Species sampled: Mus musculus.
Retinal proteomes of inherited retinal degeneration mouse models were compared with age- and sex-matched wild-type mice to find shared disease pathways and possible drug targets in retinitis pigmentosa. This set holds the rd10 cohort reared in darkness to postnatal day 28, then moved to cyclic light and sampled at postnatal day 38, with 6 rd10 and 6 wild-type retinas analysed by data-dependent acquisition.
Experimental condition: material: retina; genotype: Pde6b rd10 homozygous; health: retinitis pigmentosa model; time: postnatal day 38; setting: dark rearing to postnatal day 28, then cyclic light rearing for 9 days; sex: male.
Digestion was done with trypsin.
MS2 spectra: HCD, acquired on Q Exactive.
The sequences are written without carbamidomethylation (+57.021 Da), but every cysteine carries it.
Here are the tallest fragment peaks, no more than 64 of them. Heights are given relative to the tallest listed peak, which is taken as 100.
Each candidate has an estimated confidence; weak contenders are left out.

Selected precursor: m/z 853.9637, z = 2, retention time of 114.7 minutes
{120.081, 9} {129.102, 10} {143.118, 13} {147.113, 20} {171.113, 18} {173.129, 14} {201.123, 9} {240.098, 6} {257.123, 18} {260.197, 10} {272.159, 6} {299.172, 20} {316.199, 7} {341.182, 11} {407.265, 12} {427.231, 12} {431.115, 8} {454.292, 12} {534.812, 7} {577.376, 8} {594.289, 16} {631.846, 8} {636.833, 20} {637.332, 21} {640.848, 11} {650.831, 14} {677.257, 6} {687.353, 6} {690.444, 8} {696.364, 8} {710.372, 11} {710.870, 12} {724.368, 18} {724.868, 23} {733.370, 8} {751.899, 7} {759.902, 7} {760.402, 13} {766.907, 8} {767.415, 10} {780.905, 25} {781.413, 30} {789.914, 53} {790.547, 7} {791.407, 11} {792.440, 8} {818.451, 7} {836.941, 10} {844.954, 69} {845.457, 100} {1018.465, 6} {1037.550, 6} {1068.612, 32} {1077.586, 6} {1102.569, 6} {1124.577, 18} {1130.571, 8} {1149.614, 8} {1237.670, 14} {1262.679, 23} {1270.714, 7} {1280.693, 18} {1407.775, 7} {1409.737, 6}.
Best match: AVQQPDGLAVLGIFLK plus a potassium ion in place of a proton (+37.956 Da), site not determined
Match confidence: 90%
Competing matches: nothing close
From protein: Carbonic anhydrase 2 (Ca2, P00920)
Residues: 133-148
Species: Mus musculus
What each peak is:
{120.081, 9}(immonium F) {129.102, 10}(y1-H2O) {143.118, 13}(a2) {147.113, 20}(y1) {171.113, 18}(b2) {173.129, 14}(n/a) {201.123, 9}(n/a) {240.098, 6}(n/a) {257.123, 18}(internal QQ) {260.197, 10}(y2) {272.159, 6}(n/a) {299.172, 20}(b3) {316.199, 7}(n/a) {341.182, 11}(n/a) {407.265, 12}(y3) {427.231, 12}(b4) {431.115, 8}(n/a) {454.292, 12}(n/a) {534.812, 7}(n/a) {577.376, 8}(y5) {594.289, 16}(n/a) {631.846, 8}(y12-H2O^2+) {636.833, 20}(n/a) {637.332, 21}(n/a) {640.848, 11}(y12^2+) {650.831, 14}(n/a) {677.257, 6}(b6) {687.353, 6}(n/a) {690.444, 8}(y6) {696.364, 8}(y13-NH3^2+) {710.372, 11}(n/a) {710.870, 12}(n/a) {724.368, 18}(n/a) {724.868, 23}(n/a) {733.370, 8}(n/a) {751.899, 7}(n/a) {759.902, 7}(y14-H2O^2+) {760.402, 13}(y14-NH3^2+) {766.907, 8}(n/a) {767.415, 10}(n/a) {780.905, 25}(n/a) {781.413, 30}(n/a) {789.914, 53}(n/a) {790.547, 7}(n/a) {791.407, 11}(n/a) {792.440, 8}(n/a) {818.451, 7}(y15^2+) {836.941, 10}(n/a) {844.954, 69}(p-H2O^2+) {845.457, 100}(p-NH3^2+) {1018.465, 6}(n/a) {1037.550, 6}(n/a) {1068.612, 32}(n/a) {1077.586, 6}(n/a) {1102.569, 6}(a11) {1124.577, 18}(n/a) {1130.571, 8}(b11) {1149.614, 8}(n/a) {1237.670, 14}(n/a) {1262.679, 23}(y12-H2O) {1270.714, 7}(n/a) {1280.693, 18}(y12) {1407.775, 7}(n/a) {1409.737, 6}(n/a).